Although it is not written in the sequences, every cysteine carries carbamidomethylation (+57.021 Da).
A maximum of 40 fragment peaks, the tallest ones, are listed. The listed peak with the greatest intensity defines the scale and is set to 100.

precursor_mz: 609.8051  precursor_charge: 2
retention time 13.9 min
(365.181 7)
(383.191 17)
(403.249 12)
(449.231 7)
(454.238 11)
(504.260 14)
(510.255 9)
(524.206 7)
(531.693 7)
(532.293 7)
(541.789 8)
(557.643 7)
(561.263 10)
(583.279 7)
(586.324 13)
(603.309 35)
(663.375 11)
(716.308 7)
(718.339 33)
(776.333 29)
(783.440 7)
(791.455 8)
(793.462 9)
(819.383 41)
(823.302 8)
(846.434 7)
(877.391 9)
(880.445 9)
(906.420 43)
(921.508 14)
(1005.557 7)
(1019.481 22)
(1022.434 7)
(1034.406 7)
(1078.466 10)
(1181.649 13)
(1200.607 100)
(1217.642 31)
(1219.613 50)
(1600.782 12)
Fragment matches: {"906.420": "y8", "819.383": "y7", "603.309": "y5", "718.339": "y6", "383.191": "b4-17", "510.255": "y9(2+)"}
Shortlist:
1. QALSTDAEIDR (99%)
Mods: none | Theoretical neutral mass: 1217.5888 Da | Precursor mass error: +5.6 ppm | Share of listed intensity explained: 26% | Backbone bonds with an ion: 5 of 10 | Measured neutral mass: 1217.596 Da

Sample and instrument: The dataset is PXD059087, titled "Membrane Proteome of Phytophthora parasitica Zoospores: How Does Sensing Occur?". Taxon: Phytophthora nicotianae. Sample details: material: zoospore flagella membrane fraction; time: zoospore stage; medium: V8 liquid medium, then 2% water agar for 7 days, zoospores released in water; extract: membrane-enriched (Mem-PER), SDS-PAGE gel band in-gel tryptic digest. For digestion, trypsin was used. Data were collected on timsTOF Pro.